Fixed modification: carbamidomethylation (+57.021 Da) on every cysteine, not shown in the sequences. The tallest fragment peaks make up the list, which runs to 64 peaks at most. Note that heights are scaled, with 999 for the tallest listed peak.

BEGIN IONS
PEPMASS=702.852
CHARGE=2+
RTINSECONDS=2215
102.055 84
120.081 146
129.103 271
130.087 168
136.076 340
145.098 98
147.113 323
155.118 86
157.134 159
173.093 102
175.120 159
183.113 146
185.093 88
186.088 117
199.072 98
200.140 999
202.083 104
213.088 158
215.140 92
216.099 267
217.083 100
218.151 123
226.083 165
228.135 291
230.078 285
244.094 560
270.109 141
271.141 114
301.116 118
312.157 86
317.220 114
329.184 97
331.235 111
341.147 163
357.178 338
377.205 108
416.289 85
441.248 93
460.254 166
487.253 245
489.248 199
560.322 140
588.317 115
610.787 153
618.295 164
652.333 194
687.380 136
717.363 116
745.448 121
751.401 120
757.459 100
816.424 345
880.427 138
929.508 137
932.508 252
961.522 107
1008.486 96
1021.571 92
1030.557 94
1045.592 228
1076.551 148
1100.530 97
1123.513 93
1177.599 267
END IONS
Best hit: ATSDTIENLGIDR
Match probability: 90%
Modified residues: none
Molecular formula: C57H97N17O24
Calculated monoisotopic mass: 1403.6892 Da
Bond coverage: 7 of 12
Stretches of unproven order: A1-T2, S3-D4, N8-L9, G10-D12
Annotation:
816.424 y7
460.254 y4
175.120 y1
929.508 y8
687.380 y6
173.093 b2
145.098 a2
1030.557 y9
102.055 E immonium
Probably mixed in: NLTDSEAETIIAK, charge 2, m/z 702.86; its peaks: y1 147.113, y2 218.151, b2 228.135, b3 329.184, y3 331.235, y7 745.448, y9 961.522, y10 1076.551, y11 1177.599

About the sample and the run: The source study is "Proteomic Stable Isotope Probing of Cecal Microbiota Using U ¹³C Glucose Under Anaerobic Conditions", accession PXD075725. Recorded for this sample: organism: mouse cecal microbiota; treatment: 100% U-13C glucose labelling; medium: deoxygenated M9 medium with 0.3 g/L sodium thioglycolate; setting: anaerobic incubation. Proteins were proteolysed with trypsin. Note that the data were acquired on Orbitrap Fusion Lumos with HCD fragmentation.